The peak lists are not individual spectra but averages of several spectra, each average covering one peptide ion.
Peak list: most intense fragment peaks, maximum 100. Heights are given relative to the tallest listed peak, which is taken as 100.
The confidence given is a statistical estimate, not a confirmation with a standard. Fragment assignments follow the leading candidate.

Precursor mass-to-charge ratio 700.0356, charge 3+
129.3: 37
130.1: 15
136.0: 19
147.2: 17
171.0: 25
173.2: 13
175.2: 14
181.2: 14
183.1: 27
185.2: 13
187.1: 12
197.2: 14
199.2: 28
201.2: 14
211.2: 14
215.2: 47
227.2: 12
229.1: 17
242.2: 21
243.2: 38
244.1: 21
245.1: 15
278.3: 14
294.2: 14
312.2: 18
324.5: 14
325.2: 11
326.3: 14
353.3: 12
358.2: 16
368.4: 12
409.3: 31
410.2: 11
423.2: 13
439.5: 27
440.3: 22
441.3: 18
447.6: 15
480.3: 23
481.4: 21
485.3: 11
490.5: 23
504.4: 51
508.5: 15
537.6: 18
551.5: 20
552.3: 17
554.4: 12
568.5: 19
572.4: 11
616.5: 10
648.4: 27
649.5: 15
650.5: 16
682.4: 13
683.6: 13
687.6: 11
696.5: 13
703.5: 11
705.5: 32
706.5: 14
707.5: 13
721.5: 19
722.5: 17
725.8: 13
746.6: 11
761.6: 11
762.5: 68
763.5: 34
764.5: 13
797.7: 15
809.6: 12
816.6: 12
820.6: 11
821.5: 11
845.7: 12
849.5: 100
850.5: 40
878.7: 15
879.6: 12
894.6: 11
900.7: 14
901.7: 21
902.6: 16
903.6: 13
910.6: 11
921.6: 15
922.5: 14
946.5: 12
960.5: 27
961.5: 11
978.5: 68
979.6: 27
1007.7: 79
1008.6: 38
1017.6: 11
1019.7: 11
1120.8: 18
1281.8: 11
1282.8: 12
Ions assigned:
147.2,y1 +K
278.3,y2 +M
409.3,y3 +M
480.3,y4 +A
648.4,y6 +PA
705.5,y7 +G
762.5,y8 +G
849.5,y9 +S
978.5,y10 +E
199.2,b2 +PT
312.2,b3 +L
650.5,b6 +KPI
878.7,b8 +LD
1007.7,b9 +E
504.4,b9++
1120.8,b10 +I
845.7,b17++
181.2,b2-H2O
294.2,b3-H2O
746.6,b7-NH3
410.2,y3 M+1
649.5,y6 M+1
706.5,y7 M+1
850.5,y9 M+1
979.6,y10 M+1
1008.6,b9 M+1
Sequence: PTLKPILDEIESGGPAAMMK
Match probability: 0.99
PTMs: none
Formula: C92H156N22O29S2
Calculated mass: 2097.0850 Da
Share of listed intensity explained: 40%

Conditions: Species sampled: Zea mays. MS/MS fragmentation: HCD. MS2 resolution: low (0.5 m/z tolerance).